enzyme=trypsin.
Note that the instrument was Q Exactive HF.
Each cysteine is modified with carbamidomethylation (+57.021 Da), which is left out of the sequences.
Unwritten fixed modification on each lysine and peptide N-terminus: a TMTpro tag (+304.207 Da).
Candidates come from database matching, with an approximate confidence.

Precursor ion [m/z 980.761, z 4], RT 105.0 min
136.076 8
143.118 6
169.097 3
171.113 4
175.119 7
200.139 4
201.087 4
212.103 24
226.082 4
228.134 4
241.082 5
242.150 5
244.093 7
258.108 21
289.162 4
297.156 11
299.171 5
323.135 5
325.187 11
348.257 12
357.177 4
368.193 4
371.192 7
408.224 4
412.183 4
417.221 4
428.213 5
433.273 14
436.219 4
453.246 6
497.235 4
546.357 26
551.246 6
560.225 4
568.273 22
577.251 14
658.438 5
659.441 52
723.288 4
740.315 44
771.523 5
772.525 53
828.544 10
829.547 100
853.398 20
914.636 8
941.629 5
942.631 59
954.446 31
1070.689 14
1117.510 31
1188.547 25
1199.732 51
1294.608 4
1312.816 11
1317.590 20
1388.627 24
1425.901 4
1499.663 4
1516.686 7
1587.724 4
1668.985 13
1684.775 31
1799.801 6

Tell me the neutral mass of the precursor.
By the relation M = (m/z − 1.00728) × 4, M is 3919.015 Da.

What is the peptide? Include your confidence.
QILLGIQELLNEPNIQDPAQAEAYTIYCQNR - confident, 99%

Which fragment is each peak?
{"136.08": "imm(Y)", "143.12": "internal LG-28", "169.10": "internal PA", "171.11": "internal LG", "175.12": "y1", "200.14": "internal LN-28", "201.09": "internal AE", "212.10": "internal PN", "226.08": "internal NE-18", "228.13": "internal LN", "242.15": "internal IQ", "244.09": "internal NE", "258.11": "internal QE", "289.16": "y2", "297.16": "internal PAQ", "299.17": "internal GIQ", "325.19": "internal PNI", "357.18": "internal LNE", "368.19": "internal PAQA", "371.19": "internal IQE", "412.18": "internal QDPA", "417.22": "y3", "428.21": "internal GIQE", "433.27": "b1", "453.25": "internal PNIQ", "497.24": "internal PAQAE", "546.36": "b2", "560.23": "y4-17", "568.27": "internal PNIQD", "577.25": "y4", "659.44": "b3", "723.29": "y5-17", "740.32": "y5", "772.53": "b4", "829.55": "b5", "853.40": "y6", "914.64": "a6", "942.63": "b6", "954.45": "y7", "1070.69": "b7", "1117.51": "y8", "1188.55": "y9", "1199.73": "b8", "1312.82": "b9", "1317.59": "y10", "1388.63": "y11", "1425.90": "b10", "1499.66": "y12-17", "1516.69": "y12", "1587.72": "y13", "1668.99": "b12", "1684.78": "y14", "1799.80": "y15"}